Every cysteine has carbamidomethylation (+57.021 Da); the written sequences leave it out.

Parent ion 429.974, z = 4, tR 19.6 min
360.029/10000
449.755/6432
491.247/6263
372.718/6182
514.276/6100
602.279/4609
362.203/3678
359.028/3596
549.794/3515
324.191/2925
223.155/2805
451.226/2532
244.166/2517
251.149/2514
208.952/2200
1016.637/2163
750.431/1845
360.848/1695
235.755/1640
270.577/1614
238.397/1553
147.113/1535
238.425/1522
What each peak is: 449.755 = b9²⁺; 491.247 = y5; 372.718 = b7²⁺; 514.276 = b10²⁺; 602.279 = y6-NH3; 362.203 = y4; 549.794 = b11²⁺; 324.191 = b6²⁺; 147.113 = y1
Proposed sequence: KRHPAGPPGEAQEGSAK (confidence 99%)
Modifications: none | Molecular formula: C72H117N25O24 | Monoisotopic mass: 1715.8703 Da | Intensity explained: 52% | Protein match: LLGL scribble cell polarity complex component 2 (LLGL2, Q6P1M3) | Residues: 666-682 | Precursor neutral mass: 1715.867 Da

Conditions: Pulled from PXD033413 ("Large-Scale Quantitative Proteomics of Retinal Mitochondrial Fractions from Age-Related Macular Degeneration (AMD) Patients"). Organism: Homo sapiens. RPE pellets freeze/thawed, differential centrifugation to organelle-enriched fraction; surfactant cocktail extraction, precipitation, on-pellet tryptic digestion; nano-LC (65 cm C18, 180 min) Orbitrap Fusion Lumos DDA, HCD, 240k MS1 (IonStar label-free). Recorded for this sample: material: retinal pigment epithelium, organelle-enriched fraction; clinical group: early AMD (Minnesota Grading System stage 2). enzyme=trypsin. MS used: Orbitrap Fusion Lumos.